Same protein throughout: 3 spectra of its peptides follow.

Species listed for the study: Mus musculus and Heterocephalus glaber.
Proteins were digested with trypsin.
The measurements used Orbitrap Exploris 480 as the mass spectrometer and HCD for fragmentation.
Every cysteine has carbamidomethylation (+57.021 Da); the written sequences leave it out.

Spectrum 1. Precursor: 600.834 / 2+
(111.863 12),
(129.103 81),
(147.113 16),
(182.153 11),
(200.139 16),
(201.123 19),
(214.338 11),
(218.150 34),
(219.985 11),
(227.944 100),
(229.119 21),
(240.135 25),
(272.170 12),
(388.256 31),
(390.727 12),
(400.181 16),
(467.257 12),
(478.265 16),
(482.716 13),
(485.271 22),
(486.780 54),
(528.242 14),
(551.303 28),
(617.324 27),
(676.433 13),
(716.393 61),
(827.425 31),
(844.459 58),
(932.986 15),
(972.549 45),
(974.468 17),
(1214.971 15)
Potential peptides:
1. VEKQVNDAVAK 99%
Annotated peaks: 129.10 (y_1-H2O); 716.39 (y_7); 844.46 (y_8); 486.78 (y_9++); 972.55 (y_9); 218.15 (y_2); 388.26 (y_4); 827.43 (y_8-NH3); 551.30 (y_10++); 617.32 (y_6); 485.27 (b_4); 229.12 (b_2); 201.12 (a_2); 147.11 (y_1); 200.14 (y_2-H2O); 478.27 (y_9-NH3++); 400.18 (int. VNDA); 467.26 (b_4-H2O)

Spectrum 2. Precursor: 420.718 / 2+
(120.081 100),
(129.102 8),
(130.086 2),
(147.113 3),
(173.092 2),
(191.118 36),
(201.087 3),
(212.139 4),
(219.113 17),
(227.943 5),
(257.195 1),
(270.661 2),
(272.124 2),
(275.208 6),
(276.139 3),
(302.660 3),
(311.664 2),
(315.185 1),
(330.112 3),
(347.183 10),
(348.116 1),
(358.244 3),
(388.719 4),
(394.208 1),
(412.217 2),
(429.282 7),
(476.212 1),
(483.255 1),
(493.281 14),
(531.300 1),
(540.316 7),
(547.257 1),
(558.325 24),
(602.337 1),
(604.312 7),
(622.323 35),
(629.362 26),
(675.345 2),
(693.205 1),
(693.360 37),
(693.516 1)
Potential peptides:
1. FAEAM[+15.9949]KK 98%
Annotated peaks: 120.08 (Imm-F); 693.36 (y_6); 191.12 (a_2); 622.32 (y_5); 629.36 (y_6-CH4SO); 558.33 (y_5-CH4SO); 219.11 (b_2); 493.28 (y_4); 347.18 (y_6++); 129.10 (y_1-H2O); 429.28 (y_4-CH4SO); 604.31 (y_5-H2O); 275.21 (y_2); 388.72 (parent-CH4SO++); 201.09 (int. AE); 276.14 (int. M[+15.9949]K); 302.66 (y_5-H2O++); 147.11 (y_1); 358.24 (y_3-CH4SO); 272.12 (int. AEA); 675.35 (y_6-H2O); 130.09 (y_1-NH3); 173.09 (int. AE-CO); 311.66 (y_5++); 315.19 (y_6-CH4SO++); 257.20 (y_2-H2O)

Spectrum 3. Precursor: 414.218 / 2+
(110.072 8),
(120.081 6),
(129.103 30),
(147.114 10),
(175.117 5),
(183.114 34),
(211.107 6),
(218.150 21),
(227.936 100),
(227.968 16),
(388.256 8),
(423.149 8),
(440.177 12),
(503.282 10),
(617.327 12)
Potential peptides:
1. [-17.0265]-QVNDAVAK 99%
Annotated peaks: 183.11 (a_2); 129.10 (y_1-H2O); 218.15 (y_2); 440.18 (b_4); 617.33 (y_6); 147.11 (y_1); 503.28 (y_5); 423.15 (b_4-NH3); 388.26 (y_4); 211.11 (b_2)

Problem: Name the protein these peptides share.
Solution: Succinate-semialdehyde dehydrogenase, mitochondrial (Aldh5a1, Q8BWF0, Mus musculus).

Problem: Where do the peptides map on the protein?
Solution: FAEAMKK (348-354), VEKQVNDAVAK (380-390), QVNDAVAK (383-390).

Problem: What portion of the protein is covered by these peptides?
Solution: Of the 523 residues in the protein, the peptides cover 18, or 3%.